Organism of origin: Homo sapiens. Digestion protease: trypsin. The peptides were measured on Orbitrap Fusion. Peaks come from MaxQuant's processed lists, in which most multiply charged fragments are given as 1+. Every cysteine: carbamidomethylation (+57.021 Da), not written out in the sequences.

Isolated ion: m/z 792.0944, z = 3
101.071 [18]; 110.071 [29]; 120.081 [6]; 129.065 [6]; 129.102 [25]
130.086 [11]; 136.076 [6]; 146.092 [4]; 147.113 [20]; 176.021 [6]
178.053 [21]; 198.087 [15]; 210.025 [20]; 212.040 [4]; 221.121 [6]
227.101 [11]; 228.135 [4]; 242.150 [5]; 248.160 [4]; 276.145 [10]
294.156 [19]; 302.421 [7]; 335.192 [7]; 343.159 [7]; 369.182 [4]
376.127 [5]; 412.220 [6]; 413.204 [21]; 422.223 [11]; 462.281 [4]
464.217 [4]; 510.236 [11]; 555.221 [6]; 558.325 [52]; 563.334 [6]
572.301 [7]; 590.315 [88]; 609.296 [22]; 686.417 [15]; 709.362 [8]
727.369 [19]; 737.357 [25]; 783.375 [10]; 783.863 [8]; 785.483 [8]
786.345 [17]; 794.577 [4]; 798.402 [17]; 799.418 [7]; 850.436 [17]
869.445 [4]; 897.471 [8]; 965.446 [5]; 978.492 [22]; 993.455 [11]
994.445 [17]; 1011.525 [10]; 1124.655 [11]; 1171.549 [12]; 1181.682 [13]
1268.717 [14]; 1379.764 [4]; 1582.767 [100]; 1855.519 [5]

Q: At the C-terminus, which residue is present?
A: K = lysine.

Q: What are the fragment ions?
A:
101.071 imm(Q)
110.071 imm(H)
129.102 a2
130.086 y1-NH3
147.113 y1
276.145 b3-H2O
294.156 b3
369.182 b7++
412.220 PGASV internal
510.236 b5
558.325 y6
609.296 b6
686.417 y7
709.362 a7
737.357 b7
785.483 y8
850.436 b8
978.492 b9
1124.655 y11
1181.682 y12
1268.717 y13
1379.764 y14-NH3

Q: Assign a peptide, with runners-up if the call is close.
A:
* GVHSEVQLQQSGPELVKPGASVK (firm)

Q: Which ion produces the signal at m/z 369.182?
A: At m/z 369.182: b7++, corresponding to the first 7 residues (GVHSEVQ), charge 2+.

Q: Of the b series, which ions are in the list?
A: b3, b5, b6, b7, b8 and b9.